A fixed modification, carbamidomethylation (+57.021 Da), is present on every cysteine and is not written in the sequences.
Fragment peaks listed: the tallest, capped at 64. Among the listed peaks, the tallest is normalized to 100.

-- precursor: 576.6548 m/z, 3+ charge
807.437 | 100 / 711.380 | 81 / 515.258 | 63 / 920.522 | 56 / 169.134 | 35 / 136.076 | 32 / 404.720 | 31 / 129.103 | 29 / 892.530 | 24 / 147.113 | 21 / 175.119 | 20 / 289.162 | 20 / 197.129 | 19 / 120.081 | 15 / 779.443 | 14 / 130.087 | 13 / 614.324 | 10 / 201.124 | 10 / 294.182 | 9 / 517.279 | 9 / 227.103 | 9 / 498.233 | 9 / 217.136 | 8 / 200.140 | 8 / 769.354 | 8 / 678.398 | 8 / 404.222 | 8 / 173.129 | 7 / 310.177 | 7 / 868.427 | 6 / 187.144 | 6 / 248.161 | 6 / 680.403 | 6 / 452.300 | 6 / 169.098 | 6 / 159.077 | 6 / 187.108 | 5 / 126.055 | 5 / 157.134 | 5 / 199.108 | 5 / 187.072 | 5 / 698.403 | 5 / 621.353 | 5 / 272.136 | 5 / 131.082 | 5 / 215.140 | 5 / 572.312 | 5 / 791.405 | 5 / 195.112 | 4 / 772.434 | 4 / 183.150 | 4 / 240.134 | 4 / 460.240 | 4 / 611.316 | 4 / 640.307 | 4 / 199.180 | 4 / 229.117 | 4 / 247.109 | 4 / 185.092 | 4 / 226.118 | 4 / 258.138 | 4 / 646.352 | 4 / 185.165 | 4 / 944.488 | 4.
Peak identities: y_1 +R 175.119, y_2 +N 289.162, y_4 +PE 515.258, y_5 +V 614.324, y_6 +P 711.380, y_7 2+ +P 404.720, b_2 +PV 197.129, b_4 +VR 452.300, b_6 +PE 678.398, b_7 +E 807.437, b_7 2+ 404.222, b_8 +I 920.522, y_2-NH3 272.136, y_4-NH3 498.233, y_7-NH3 791.405, a_2 169.134, a_7 779.443, a_8 892.530, int. PP 195.112, int. PE-CO 199.108, int. PE 227.103, int. PPV 294.182
Ranked matches:
1) PVVRPEEIPPVPENR [confident]
Modified residues: none | Elemental formula: C77H126N22O23 | Matched intensity: 63% | Bonds covered: 10 of 14 | Observed mass: 1726.943 Da

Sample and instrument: Sample origin: Homo sapiens. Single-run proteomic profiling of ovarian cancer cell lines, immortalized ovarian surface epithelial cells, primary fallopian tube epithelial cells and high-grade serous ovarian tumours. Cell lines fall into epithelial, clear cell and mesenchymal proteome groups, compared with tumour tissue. Proteins were cut into peptides with trypsin. Fragmentation | HCD.